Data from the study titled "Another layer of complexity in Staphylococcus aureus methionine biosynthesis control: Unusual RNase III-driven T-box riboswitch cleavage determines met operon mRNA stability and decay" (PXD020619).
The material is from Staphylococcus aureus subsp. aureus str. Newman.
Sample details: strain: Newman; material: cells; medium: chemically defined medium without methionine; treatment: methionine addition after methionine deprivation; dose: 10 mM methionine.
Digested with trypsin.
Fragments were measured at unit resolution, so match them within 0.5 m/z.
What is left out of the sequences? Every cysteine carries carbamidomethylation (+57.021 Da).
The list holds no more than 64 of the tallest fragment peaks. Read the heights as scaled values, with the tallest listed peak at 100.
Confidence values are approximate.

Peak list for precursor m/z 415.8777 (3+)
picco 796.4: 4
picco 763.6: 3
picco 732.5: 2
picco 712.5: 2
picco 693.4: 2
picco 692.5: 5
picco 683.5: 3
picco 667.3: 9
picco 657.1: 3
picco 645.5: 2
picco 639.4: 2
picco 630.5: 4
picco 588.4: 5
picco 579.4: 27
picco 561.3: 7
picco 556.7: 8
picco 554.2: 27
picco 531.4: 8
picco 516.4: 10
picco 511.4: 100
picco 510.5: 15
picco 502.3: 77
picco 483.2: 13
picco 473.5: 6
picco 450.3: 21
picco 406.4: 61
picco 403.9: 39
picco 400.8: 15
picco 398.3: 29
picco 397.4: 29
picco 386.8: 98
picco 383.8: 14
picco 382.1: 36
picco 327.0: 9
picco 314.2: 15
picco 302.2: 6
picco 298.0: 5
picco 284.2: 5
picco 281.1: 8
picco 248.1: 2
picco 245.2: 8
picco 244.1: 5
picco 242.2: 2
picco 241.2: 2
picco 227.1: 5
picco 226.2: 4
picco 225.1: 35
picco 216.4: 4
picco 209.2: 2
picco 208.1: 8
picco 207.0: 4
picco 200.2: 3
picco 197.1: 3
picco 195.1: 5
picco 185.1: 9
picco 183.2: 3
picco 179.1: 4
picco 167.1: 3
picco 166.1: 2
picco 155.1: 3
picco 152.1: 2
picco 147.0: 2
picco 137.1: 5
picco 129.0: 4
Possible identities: {"SHEEALEK[Label:13C(6)15N(2)]ER[Label:13C(6)15N(4)]": "confident, 99%"}
Modified residues: a heavy SILAC label on K8 and a heavy SILAC label on R10; Calculated monoisotopic mass: 1244.6116 Da; Mass error: -0.3 ppm; Intensity explained: 59%; Protein: NERD domain-containing protein (NWMN_1679, A0A0H3K8W5); Location: 53-62; Species: Staphylococcus aureus
Annotated peaks: 167.1 = y1-H2O, 185.1 = y1, 197.1 = a2, 208.1 = b2-NH3, 225.1 = b2, 314.2 = y2, 382.1 = y6²⁺, 386.8 = y9³⁺, 450.3 = y3, 483.2 = b4, 502.3 = y8-H2O²⁺, 511.4 = y8²⁺, 531.4 = b9²⁺, 554.2 = b5, 561.3 = y4-H2O, 579.4 = y4, 667.3 = b6, 692.5 = y5, 693.4 = y5 isotope, 763.6 = y6, 796.4 = b7